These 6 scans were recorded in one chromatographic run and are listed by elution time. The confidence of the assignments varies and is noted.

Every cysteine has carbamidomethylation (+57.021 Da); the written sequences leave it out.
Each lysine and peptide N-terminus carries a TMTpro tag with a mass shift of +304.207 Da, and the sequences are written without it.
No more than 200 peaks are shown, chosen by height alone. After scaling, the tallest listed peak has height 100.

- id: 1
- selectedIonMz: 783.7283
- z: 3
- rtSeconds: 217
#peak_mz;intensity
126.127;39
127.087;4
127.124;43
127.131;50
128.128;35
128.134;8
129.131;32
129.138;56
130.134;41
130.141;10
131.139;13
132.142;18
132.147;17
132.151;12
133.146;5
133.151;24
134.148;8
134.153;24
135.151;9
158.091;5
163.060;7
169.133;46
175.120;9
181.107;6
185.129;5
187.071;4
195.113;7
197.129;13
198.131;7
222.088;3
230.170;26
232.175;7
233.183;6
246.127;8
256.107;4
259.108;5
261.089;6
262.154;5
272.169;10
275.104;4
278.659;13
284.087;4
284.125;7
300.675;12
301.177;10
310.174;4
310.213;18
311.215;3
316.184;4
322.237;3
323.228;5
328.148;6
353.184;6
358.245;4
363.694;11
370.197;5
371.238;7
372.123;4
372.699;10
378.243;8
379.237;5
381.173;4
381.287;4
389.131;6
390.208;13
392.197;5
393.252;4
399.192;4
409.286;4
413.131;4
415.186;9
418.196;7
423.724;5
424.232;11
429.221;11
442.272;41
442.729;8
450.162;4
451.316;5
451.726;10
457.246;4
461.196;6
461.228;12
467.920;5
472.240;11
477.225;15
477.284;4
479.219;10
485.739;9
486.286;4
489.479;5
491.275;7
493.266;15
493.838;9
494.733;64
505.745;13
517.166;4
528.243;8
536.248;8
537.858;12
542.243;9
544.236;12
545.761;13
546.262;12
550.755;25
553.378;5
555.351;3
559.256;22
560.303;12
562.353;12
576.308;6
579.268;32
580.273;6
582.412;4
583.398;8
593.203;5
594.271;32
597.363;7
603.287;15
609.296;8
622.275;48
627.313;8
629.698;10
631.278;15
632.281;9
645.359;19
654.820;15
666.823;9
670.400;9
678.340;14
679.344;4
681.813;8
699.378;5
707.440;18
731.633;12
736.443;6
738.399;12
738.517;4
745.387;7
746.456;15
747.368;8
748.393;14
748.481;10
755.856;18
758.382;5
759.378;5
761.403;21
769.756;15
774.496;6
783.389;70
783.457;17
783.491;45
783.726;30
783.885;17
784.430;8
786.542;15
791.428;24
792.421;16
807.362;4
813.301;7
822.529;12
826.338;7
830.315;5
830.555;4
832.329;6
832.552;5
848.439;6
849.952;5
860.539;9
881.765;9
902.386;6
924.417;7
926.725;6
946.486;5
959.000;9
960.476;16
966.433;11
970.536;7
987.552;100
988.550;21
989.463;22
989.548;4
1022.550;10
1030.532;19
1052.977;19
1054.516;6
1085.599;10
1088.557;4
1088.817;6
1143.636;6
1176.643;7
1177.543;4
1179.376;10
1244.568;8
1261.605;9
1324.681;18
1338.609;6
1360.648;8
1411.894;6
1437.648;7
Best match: HTGSGEDESGVPVLVTSESR via the M+2 peak, probability 99%
Modified residues: only the fixed ones
Elemental formula: C91[13C]7H160N26[15N]2O38
Taxon: Homo sapiens
Identified fragments: 987.552 y9, 494.733 b7(2+), 129.138 reporter ion, 127.131 reporter ion, 622.275 b10-H2O(2+), 127.124 reporter ion, 442.272 b1, 130.134 reporter ion, 126.127 reporter ion, 128.128 reporter ion, 579.268 y5, 129.131 reporter ion, 791.428 y7, 133.151 reporter ion, 134.153 reporter ion, 559.256 b8(2+), 988.550 y9+i, 310.213 int. PVL, 132.142 reporter ion, 132.147 reporter ion, 631.278 b10(2+), 678.340 y6, 131.139 reporter ion, 300.675 b3(2+), 132.151 reporter ion, 363.694 b5-H2O(2+), 372.699 b5(2+), 272.169 b2(2+), 130.141 reporter ion, 301.177 b3(2+)+i, 485.739 b7-H2O(2+), 175.120 y1, 135.151 reporter ion, 1360.648 b11, 128.134 reporter ion, 134.148 reporter ion, 970.536 y9-NH3, 597.363 int. PVLVTS, 461.196 y4-NH3, 580.273 y5+i, 389.131 int. SGED, 1143.636 y11, 262.154 y2, 158.091 y1-NH3, 133.146 reporter ion, 989.548 y9+2i, 679.344 y6+i, 311.215 int. PVL+i

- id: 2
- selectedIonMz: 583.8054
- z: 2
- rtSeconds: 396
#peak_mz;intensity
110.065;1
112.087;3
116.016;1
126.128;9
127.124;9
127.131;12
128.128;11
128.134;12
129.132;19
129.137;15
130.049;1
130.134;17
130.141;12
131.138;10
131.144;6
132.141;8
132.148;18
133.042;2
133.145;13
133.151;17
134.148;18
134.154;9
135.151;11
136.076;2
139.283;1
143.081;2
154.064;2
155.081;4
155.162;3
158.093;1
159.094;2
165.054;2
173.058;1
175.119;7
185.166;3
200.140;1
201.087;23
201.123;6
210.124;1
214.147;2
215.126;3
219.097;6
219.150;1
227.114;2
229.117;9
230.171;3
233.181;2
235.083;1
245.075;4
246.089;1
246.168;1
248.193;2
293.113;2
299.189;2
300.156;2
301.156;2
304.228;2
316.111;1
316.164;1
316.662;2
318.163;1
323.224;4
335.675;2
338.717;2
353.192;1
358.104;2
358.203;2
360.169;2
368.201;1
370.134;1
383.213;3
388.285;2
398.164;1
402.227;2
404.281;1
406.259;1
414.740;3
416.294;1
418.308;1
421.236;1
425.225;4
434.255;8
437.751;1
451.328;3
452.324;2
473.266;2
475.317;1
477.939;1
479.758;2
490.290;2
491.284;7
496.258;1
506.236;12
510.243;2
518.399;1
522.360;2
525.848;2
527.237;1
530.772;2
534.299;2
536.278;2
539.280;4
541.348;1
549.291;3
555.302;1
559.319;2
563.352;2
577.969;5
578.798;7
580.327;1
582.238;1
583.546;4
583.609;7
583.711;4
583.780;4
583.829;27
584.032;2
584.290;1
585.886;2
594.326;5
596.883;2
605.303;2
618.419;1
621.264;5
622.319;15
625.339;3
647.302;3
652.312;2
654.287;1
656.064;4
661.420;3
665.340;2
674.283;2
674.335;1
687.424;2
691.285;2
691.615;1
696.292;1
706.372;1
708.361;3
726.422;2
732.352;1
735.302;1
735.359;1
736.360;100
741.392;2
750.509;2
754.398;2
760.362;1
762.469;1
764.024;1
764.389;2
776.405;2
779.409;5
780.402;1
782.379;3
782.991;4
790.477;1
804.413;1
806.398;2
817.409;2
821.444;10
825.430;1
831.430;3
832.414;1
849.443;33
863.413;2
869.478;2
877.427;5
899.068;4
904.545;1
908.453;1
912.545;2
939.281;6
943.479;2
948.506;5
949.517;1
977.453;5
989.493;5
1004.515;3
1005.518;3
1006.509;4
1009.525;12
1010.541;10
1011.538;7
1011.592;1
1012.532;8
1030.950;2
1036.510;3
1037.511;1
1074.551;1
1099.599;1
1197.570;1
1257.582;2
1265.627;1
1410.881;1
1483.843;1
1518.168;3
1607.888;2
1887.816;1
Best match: EGMNIVEA, probability 99%
Modified residues: only the fixed ones
Elemental formula: C43[13C]7H84N10[15N]2O17S
Taxon: Homo sapiens
Identified fragments: 736.360 b4, 849.443 b5, 201.087 y2-H2O, 129.132 reporter ion, 132.148 reporter ion, 134.148 reporter ion, 130.134 reporter ion, 133.151 reporter ion, 622.319 b3, 129.137 reporter ion, 133.145 reporter ion, 130.141 reporter ion, 128.134 reporter ion, 127.131 reporter ion, 135.151 reporter ion, 128.128 reporter ion, 131.138 reporter ion, 821.444 a5, 127.124 reporter ion, 134.154 reporter ion, 126.128 reporter ion, 229.117 int. VE, 132.141 reporter ion, 434.255 b1, 491.284 b2, 219.097 y2, 131.144 reporter ion, 201.123 int. VE-CO, 948.506 b6, 594.326 a3, 831.430 b5-H2O, 708.361 a4, 473.266 b2-H2O, 300.156 y3-H2O, 246.089 int. MN, 949.517 b6+i, 318.163 y3, 832.414 b5-NH3, 406.259 a1

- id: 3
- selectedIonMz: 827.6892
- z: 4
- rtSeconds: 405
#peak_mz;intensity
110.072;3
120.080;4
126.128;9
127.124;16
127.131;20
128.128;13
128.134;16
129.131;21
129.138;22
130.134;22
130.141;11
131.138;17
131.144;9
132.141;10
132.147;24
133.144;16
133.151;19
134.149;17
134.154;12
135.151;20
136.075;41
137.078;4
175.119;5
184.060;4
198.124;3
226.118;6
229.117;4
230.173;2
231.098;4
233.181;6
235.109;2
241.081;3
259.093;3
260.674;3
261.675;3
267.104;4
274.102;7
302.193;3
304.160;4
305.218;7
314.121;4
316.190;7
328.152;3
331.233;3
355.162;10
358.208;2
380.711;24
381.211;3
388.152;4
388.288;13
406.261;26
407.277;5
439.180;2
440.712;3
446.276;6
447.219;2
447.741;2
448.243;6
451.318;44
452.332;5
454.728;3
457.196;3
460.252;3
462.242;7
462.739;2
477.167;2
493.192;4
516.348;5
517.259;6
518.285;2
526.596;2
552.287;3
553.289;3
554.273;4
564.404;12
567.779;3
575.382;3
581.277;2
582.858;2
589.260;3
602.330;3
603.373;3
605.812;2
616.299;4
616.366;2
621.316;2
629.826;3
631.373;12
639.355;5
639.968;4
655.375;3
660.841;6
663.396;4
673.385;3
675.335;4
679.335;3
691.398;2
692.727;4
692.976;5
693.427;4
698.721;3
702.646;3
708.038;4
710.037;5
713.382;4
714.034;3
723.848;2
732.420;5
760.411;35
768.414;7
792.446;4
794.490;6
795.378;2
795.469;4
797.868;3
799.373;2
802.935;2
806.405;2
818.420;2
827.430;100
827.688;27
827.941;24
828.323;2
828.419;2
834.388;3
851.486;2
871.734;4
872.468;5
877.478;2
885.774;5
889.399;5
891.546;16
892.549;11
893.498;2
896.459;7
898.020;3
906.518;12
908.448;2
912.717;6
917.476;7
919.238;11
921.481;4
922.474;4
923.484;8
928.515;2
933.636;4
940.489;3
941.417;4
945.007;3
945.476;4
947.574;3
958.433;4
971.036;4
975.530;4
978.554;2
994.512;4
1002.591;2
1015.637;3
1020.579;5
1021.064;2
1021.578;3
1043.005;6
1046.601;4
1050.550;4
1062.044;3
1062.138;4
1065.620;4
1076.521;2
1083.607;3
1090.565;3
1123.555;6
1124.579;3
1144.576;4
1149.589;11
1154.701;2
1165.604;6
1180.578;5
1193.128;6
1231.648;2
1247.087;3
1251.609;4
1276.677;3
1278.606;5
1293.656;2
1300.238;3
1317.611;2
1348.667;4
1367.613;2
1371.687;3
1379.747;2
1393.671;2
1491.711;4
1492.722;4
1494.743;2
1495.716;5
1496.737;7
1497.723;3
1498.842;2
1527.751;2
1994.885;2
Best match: TPQEYAEGSVEETKEEPTEIK via the M+1 peak, probability 99%
Modified residues: only the fixed ones
Elemental formula: C126[13C]21H235N27[15N]6O51
Taxon: Homo sapiens
Identified fragments: 451.318 y1, 136.075 immonium Y, 760.411 b4, 406.261 b1, 132.147 reporter ion, 129.138 reporter ion, 130.134 reporter ion, 129.131 reporter ion, 135.151 reporter ion, 127.131 reporter ion, 133.151 reporter ion, 131.138 reporter ion, 134.149 reporter ion, 127.124 reporter ion, 128.134 reporter ion, 133.144 reporter ion, 891.546 y5, 128.128 reporter ion, 134.154 reporter ion, 906.518 y10(2+), 631.373 b3, 564.404 y2, 130.141 reporter ion, 892.549 y5+i, 355.162 int. PQE, 132.141 reporter ion, 131.144 reporter ion, 126.128 reporter ion, 923.484 b5, 274.102 int. EGS, 446.276 y5(2+), 1123.555 b7, 794.490 y4, 732.420 a4, 1495.716 b11, 1020.579 y6, 1180.578 b8, 663.396 int. ETK, 137.078 immonium Y+i, 971.036 y11(2+), 493.192 int. EYAE, 1348.667 b10-H2O, 792.446 int. EETK, 994.512 b6, 328.152 int. EPT, 603.373 a3, 1021.578 y6+i, 589.260 int. PQEYA, 673.385 int. KEE-H2O, 691.398 int. KEE

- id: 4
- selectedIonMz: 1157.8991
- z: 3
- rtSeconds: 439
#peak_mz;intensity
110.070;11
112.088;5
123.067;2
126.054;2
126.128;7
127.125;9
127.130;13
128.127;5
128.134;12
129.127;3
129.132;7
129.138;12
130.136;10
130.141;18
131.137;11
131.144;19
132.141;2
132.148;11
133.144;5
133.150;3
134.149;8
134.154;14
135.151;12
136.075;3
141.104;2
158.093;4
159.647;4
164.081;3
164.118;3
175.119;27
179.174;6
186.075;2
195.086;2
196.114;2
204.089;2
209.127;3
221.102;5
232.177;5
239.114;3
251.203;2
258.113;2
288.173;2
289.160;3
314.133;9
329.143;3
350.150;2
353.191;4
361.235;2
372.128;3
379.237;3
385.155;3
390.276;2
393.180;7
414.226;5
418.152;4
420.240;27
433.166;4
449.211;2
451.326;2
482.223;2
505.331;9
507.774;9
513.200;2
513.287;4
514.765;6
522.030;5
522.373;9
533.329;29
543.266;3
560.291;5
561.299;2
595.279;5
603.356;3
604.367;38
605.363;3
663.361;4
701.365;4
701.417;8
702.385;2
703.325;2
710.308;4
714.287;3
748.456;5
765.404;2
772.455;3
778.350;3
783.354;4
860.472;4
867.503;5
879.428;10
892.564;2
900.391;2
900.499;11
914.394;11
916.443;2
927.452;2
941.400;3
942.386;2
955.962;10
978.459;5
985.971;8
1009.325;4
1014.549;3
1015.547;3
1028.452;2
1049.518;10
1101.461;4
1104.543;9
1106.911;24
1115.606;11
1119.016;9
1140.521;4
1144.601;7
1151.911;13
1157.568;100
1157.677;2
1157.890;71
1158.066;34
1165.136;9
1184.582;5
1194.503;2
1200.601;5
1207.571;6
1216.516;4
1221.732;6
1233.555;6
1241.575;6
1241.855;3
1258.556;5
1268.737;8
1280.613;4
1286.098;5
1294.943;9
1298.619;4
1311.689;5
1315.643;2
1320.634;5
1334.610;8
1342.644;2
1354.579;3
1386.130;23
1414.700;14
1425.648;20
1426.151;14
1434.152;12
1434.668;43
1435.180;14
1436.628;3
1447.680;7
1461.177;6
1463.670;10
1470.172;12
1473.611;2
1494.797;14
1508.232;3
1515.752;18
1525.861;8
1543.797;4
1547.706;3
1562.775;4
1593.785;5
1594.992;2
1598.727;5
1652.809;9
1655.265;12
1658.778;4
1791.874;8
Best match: DLAPPSEPSESFQEHTVDGENQIVFTHR via the M+1 peak, probability 98%
Modified residues: only the fixed ones
Elemental formula: C145[13C]7H229N39[15N]2O52
Taxon: Homo sapiens
Identified fragments: 1157.568 parent(3+), 604.367 b3, 533.329 b2, 175.119 y1, 420.240 b1, 1425.648 y25-NH3(2+), 131.144 reporter ion, 130.141 reporter ion, 1515.752 y13, 134.154 reporter ion, 1426.151 y25-NH3(2+)+i, 1414.700 b11, 127.130 reporter ion, 1151.911 parent-NH3(3+), 129.138 reporter ion, 135.151 reporter ion, 1434.152 y25(2+), 128.134 reporter ion, 900.499 y7, 132.148 reporter ion, 110.070 immonium H, 131.137 reporter ion, 130.136 reporter ion, 1652.809 y14, 505.331 a2, 507.774 y8(2+), 127.125 reporter ion, 314.133 int. PSE, 701.417 b4, 134.149 reporter ion, 1447.680 b24-NH3(2+), 129.132 reporter ion, 126.128 reporter ion, 1461.177 y26-NH3(2+), 867.503 b6-H2O, 128.127 reporter ion, 133.144 reporter ion, 1286.098 b21(2+), 978.459 b15(2+), 560.291 y4, 112.088 immonium R-NH3, 1200.601 y10, 158.093 y1-NH3, 1298.619 y11-NH3, 772.455 y6, 1014.549 b7, 133.150 reporter ion, 543.266 y4-NH3, 1015.547 b7+i, 129.127 reporter ion, 1315.643 y11, 132.141 reporter ion, 561.299 y4+i

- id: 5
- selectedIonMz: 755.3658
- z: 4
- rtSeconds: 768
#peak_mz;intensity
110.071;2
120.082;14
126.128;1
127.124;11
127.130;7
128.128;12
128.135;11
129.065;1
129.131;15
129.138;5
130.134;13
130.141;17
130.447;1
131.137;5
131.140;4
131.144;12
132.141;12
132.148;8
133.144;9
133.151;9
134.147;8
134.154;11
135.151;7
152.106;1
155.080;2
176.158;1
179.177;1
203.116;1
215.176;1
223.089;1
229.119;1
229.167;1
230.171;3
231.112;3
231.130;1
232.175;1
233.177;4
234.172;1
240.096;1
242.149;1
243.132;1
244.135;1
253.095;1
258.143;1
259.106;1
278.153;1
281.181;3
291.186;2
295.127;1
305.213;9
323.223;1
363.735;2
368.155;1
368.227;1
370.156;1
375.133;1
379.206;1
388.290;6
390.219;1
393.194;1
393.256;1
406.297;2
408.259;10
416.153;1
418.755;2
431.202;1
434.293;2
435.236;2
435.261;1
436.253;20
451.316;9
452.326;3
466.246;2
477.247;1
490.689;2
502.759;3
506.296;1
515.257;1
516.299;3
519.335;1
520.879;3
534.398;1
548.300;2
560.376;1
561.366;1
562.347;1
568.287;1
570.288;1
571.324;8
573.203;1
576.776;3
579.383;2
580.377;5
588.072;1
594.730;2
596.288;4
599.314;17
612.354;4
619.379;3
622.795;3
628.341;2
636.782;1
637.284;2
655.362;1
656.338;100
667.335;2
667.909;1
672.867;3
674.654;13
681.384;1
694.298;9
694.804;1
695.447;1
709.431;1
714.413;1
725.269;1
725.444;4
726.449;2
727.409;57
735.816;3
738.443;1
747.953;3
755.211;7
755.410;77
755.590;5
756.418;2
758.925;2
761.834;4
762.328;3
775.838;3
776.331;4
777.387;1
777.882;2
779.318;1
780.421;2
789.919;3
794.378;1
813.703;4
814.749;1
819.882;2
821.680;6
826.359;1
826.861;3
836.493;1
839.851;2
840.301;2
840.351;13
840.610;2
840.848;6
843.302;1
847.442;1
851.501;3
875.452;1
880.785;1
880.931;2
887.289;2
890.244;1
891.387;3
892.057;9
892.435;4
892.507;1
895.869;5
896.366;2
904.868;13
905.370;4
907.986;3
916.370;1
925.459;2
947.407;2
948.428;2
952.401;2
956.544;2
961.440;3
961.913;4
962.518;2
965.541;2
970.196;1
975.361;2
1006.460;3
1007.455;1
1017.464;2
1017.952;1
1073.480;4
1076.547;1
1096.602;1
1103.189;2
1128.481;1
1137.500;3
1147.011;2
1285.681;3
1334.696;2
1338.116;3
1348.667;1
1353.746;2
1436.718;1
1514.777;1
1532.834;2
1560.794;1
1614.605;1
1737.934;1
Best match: QDLDDDEHDYEEILEQFQK via the M+1 peak, probability 80% or another sequence or form, probability 20%
Identified fragments: 130.141 reporter ion, 129.131 reporter ion, 120.082 immonium F, 904.868 b12(2+), 840.351 b11(2+), 130.134 reporter ion, 131.144 reporter ion, 128.128 reporter ion, 132.141 reporter ion, 128.135 reporter ion, 127.124 reporter ion, 134.154 reporter ion, 451.316 y1, 694.298 b9(2+), 133.144 reporter ion, 133.151 reporter ion, 305.213 cleaved tag, 132.148 reporter ion, 134.147 reporter ion, 127.130 reporter ion, 135.151 reporter ion, 840.848 b11(2+)+i, 895.869 b12-H2O(2+), 131.137 reporter ion, 129.138 reporter ion, 131.140 reporter ion, 1073.480 b15-H2O(2+), 905.370 b12(2+)+i, 775.838 b10(2+), 1137.500 b16-H2O(2+), 1006.460 b6, 896.366 b12-H2O(2+)+i, 637.284 b8(2+)+i, 952.401 b13-H2O(2+), 579.383 y2, 548.300 b2, 434.293 y1-NH3, 110.071 immonium H, 965.541 y5-H2O, 694.804 b9(2+)+i, 561.366 y2-H2O, 836.493 y4-H2O, 562.347 y2-NH3, 126.128 reporter ion, 1007.455 b6+i, 636.782 b8(2+), 709.431 y3-NH3, 1017.952 b14(2+)

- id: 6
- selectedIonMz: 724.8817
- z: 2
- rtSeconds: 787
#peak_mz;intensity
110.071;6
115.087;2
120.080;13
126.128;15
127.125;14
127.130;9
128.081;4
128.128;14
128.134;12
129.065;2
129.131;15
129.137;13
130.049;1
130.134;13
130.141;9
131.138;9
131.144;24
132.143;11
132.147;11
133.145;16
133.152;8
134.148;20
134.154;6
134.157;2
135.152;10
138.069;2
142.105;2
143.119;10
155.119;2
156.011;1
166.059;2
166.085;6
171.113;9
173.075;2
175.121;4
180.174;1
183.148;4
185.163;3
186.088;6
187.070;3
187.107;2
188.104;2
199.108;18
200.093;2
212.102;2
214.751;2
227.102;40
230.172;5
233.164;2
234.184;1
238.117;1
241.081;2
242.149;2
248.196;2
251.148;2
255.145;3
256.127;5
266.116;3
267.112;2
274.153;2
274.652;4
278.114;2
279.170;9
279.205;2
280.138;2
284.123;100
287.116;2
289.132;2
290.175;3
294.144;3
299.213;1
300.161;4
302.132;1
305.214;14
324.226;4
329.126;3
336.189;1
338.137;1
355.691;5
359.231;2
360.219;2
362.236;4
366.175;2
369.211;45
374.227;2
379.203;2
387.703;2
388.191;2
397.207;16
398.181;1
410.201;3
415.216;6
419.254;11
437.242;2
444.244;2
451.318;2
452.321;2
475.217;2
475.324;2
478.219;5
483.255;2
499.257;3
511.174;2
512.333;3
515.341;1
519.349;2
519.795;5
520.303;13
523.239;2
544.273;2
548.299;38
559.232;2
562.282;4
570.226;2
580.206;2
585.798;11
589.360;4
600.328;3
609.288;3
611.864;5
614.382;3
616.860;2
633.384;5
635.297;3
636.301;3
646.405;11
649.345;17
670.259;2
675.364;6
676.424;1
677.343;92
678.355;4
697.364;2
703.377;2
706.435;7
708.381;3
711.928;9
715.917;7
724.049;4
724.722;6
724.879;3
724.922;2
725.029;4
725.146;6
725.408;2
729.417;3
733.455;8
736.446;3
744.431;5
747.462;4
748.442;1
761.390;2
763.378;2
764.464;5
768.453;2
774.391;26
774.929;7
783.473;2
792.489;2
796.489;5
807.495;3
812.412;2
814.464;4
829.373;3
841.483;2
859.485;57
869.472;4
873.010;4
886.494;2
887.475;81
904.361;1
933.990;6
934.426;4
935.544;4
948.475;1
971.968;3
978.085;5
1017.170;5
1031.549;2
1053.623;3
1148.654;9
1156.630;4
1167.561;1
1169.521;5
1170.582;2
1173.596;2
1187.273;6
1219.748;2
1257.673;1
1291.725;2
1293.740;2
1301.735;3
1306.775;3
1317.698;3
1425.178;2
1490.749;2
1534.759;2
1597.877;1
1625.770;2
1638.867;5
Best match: GGEEPLPEGLF, probability 99%
Modified residues: only the fixed ones
Elemental formula: C60[13C]7H102N12[15N]2O21
Taxon: Homo sapiens
Identified fragments: 284.123 int. PEG, 677.343 b4, 887.475 b6, 859.485 a6, 548.299 b3, 774.391 b5, 131.144 reporter ion, 134.148 reporter ion, 649.345 a4, 397.207 int. LPEG, 133.145 reporter ion, 126.128 reporter ion, 129.131 reporter ion, 127.125 reporter ion, 305.214 cleaved tag, 128.128 reporter ion, 120.080 immonium F, 130.134 reporter ion, 129.137 reporter ion, 520.303 a3, 128.134 reporter ion, 132.143 reporter ion, 419.254 b2, 132.147 reporter ion, 135.152 reporter ion, 131.138 reporter ion, 127.130 reporter ion, 279.170 y2, 130.141 reporter ion, 133.152 reporter ion, 134.154 reporter ion, 166.085 y1, 675.364 y6, 869.472 b6-H2O, 562.282 y5, 362.236 b1, 724.879 parent(2+), 134.157 reporter ion, 1170.582 b9, 544.273 y5-H2O, 336.189 y3

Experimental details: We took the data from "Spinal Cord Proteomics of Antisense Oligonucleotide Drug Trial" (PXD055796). organism=Homo sapiens. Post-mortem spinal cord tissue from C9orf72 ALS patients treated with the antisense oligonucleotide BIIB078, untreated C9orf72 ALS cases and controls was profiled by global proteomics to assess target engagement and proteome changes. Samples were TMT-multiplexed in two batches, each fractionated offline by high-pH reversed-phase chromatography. The peptides result from digestion with trypsin. Mass spectrometer Orbitrap Astral, fragmentation HCD.